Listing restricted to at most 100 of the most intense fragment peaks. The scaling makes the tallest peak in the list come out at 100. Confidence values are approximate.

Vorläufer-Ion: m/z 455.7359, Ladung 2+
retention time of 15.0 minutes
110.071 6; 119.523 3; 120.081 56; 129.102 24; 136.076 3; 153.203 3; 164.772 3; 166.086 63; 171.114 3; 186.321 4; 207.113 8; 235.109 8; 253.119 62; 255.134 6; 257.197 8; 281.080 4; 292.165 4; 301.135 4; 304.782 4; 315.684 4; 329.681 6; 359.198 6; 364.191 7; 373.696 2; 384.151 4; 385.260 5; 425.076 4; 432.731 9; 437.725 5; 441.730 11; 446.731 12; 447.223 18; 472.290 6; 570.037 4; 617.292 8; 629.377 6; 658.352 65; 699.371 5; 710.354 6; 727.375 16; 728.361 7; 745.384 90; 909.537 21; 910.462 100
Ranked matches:
#1 KKGASGESF [0.99]
Modified residues: none | Chemical formula: C39H63N11O14 | Calculated monoisotopic mass: 909.4556 Da | Bond coverage: 5 of 8 | Taxon: Homo sapiens | Observed mass: 909.457 Da
Matched peaks: 166.086 is y1+, 253.119 is y2+, 257.197 is b2+, 385.260 is b4+, 472.290 is b5+, 658.352 is b7+, 329.681 is b7++, 745.384 is b8+, 235.109 is y2-H2O+, 727.375 is b8-H2O+, 728.361 is b8-NH3+, 364.191 is b8-H2O++, 446.731 is precursor-H2O++, 447.223 is precursor-NH3++, 910.462 is precursor+, 120.081 is F immonium

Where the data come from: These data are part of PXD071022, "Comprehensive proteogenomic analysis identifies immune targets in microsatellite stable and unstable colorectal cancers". organism=Homo sapiens. The sample: material: primary tumor tissue (colon); clinical group: colorectal adenocarcinoma; extract: HLA class I peptides (W6/32 immunoprecipitation). No digest: the peptides were measured without adding a protease. Recorded on Orbitrap Ascend.